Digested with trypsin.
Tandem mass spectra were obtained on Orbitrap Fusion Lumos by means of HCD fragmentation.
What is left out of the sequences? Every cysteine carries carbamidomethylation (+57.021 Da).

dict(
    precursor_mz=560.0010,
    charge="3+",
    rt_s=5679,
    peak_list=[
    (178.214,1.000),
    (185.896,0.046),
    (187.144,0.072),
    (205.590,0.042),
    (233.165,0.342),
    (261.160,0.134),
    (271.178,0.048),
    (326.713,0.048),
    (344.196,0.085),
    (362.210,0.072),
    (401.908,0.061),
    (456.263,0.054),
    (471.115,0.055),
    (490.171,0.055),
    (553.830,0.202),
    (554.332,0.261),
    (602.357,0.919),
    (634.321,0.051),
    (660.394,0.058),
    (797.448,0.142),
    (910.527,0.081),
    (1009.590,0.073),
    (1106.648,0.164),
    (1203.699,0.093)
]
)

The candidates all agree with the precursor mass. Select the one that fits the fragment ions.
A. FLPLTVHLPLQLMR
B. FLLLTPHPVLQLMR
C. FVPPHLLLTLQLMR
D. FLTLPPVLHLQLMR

Candidate D, FLTLPPVLHLQLMR. Matching b and y ions: 4 for A, 2 for B, 2 for C and 10 for D.

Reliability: very strong, 99%
Peak identities:
- a2, 233.165
- b2, 261.160
- b3-H2O, 344.196
- b3, 362.210
- y9^2, 553.830
- precursor-NH3^3, 554.332
- y10^2, 602.357
- y5, 660.394
- y6, 797.448
- y7, 910.527
- y8, 1009.590
- y9, 1106.648
- y10, 1203.699